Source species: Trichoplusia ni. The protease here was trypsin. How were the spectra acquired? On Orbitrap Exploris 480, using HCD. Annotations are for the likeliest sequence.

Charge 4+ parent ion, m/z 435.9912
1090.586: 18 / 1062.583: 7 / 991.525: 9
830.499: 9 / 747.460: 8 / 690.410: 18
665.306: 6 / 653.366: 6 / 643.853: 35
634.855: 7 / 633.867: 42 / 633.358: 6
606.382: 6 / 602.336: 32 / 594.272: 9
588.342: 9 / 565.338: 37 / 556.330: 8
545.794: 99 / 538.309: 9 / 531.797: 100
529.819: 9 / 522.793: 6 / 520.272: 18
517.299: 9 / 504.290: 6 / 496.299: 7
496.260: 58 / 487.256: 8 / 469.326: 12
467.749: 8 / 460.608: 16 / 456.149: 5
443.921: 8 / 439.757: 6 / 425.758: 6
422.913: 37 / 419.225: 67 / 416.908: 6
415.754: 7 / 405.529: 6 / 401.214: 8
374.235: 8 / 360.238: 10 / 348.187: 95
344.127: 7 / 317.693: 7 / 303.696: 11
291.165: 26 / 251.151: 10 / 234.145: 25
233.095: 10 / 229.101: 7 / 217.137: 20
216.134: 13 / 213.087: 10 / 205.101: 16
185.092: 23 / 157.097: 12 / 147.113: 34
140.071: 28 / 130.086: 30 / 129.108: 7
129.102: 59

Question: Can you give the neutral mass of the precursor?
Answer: The value is 1739.936 Da, the product of (m/z − 1.00728) and 4.

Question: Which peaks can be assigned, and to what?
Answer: 545.794 [b10-18(2+)], 348.187 [y4], 419.225 [y5], 129.102 [y1-18], 496.260 [b9-18(2+)], 633.867 [y13(2+)], 422.913 [y13(3+)], 565.338 [y12(2+)], 147.113 [y1], 602.336 [b11-18(2+)], 130.086 [y1-17], 291.165 [y3], 234.145 [y2], 690.410 [y14(2+)], 1090.586 [b10-18], 520.272 [y6], 460.608 [y14(3+)], 205.101 [int TM-28], 216.134 [y2-18], 157.097 [int GV], 213.087 [b2-18], 251.151 [int LH], 233.095 [int TM], 594.272 [b5-18], 529.819 [y11(2+)], 467.749 [b8-18(2+)], 401.214 [y5-18], 556.330 [y12-18(2+)], 344.127 [b3-18], 633.358 [y7], 665.306 [b6-18], 504.290 [y15(3+)]

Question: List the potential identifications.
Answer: ETMLHALRGVITAGGSK [0.99]

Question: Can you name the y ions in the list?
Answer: y1, y2, y3, y4, y5, y6, y7, y11, y12, y13, y14 and y15.

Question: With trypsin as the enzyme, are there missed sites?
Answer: Missed after R8; count 1.

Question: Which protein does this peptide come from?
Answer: EIF-2-alpha kinase activator GCN1 (LOC113504678, A0A7E5WRW0), residues 2471 to 2487.

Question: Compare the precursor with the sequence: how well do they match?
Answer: The calculated m/z equals 435.9911; accordingly, the error equals +0.3 ppm.